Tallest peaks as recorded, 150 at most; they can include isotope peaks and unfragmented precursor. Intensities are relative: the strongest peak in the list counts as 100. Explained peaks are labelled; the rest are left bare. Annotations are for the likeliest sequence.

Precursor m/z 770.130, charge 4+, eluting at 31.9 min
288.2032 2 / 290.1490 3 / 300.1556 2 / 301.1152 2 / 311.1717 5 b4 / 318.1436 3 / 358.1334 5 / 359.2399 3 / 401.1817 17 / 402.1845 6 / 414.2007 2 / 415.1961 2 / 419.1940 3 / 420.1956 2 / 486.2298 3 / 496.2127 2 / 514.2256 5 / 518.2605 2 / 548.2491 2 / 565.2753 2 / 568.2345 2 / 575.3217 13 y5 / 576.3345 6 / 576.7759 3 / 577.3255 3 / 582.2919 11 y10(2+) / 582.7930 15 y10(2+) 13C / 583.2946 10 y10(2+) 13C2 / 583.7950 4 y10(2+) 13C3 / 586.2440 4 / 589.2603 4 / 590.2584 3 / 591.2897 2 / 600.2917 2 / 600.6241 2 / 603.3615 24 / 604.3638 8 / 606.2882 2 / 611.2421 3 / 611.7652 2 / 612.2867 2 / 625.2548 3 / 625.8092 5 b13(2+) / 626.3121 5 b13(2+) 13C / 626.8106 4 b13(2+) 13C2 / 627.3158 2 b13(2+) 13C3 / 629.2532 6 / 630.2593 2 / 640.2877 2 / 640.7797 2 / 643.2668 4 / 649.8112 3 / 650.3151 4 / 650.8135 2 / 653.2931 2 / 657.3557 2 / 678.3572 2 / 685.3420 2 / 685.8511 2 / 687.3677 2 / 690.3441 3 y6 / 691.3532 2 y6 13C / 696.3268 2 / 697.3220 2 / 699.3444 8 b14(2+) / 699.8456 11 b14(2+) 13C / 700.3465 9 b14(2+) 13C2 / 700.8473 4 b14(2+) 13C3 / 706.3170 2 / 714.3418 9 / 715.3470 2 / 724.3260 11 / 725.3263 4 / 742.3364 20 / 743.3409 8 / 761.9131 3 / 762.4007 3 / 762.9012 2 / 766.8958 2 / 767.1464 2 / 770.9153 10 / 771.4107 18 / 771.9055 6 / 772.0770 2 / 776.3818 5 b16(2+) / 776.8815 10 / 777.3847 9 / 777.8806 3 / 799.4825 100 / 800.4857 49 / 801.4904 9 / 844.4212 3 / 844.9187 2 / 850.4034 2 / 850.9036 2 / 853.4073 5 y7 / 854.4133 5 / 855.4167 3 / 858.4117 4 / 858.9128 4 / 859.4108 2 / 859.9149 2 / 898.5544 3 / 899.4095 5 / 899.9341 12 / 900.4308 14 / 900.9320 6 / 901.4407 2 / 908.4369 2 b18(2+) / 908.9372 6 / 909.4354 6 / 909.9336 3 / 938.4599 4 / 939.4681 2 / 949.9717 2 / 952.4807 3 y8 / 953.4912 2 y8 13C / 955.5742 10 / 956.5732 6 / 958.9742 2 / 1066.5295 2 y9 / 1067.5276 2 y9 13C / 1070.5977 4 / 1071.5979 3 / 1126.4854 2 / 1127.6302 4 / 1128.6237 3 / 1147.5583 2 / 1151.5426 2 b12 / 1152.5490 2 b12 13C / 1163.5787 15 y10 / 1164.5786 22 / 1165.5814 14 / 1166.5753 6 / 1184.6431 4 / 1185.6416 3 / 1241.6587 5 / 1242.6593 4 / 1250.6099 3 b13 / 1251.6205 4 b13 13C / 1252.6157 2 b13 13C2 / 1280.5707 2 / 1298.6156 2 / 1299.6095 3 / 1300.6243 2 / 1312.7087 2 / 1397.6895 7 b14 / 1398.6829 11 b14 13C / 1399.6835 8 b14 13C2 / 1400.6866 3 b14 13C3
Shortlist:
* VPGGPNVRDDSGVFPGYTVPNVYDPMISK [probable]
Formula: C138H209N35O43S
Theoretical neutral mass: 3076.4964 Da
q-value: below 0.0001
From protein: Propionyl-CoA carboxylase, alpha subunit (pccA, Q1DDA2)
Stretches of unproven order: V1-G4, P5-G12, P15-G16, Y17-T18, P25-K29

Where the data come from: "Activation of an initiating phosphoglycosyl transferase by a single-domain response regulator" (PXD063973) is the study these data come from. The specimen is from Myxococcus xanthus DK 1622. Recorded for this sample: strain: DK1622 background; material: cells. For digestion, trypsin was used. The measurements used Orbitrap Exploris 480 as the mass spectrometer and HCD for fragmentation.